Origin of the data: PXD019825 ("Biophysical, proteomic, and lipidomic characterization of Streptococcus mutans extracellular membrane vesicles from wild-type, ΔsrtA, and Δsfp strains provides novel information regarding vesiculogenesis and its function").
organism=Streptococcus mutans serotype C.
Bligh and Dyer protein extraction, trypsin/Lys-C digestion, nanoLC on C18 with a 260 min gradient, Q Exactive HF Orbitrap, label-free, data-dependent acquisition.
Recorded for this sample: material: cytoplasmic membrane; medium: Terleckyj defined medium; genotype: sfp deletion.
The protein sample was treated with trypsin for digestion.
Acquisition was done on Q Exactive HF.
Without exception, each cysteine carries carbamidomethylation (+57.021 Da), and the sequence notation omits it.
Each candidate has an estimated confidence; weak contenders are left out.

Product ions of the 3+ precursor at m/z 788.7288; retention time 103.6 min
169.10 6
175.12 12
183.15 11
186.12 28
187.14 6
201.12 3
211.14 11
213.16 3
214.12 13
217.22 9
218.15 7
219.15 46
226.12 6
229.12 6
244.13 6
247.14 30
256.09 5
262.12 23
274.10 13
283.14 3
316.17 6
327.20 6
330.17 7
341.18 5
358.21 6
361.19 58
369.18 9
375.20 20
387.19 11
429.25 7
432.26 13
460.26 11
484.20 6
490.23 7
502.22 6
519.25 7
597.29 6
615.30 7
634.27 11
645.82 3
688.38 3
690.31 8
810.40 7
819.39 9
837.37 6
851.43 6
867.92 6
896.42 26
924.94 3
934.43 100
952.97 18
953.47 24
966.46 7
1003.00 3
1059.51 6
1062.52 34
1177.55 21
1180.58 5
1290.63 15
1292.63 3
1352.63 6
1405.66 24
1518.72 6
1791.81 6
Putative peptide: VFNVLGDTIDLDKPFAEDAER
Confidence: 0.99
Not ruled out: none
Elemental formula: C105H162N26O36
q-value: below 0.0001
Protein: ATP synthase subunit beta (atpD, P95789)
Neutral mass: 2363.165 Da
Peaks accounted for:
175.12 y1
375.20 y3
490.23 y4
690.31 y6
837.37 y7
934.43 y8
1062.52 y9
1177.55 y10
1290.63 y11
645.82 y11^2+
1405.66 y12
810.40 y14^2+
867.92 y15^2+
896.42 y16^2+
952.97 y17^2+
1059.51 y19^2+
247.14 b2
361.19 b3
460.26 b4
219.15 a2
432.26 a4
186.12 internal NV-28
201.12 internal ID-28
213.16 internal VL
214.12 internal NV
229.12 internal ID
244.13 internal DK
256.09 internal GDT-18
262.12 internal FN
274.10 internal GDT
316.17 internal PFA
327.20 internal NVL
330.17 internal DTI
341.18 internal DKP
387.19 internal LGDT
953.47 y17^2+ M+1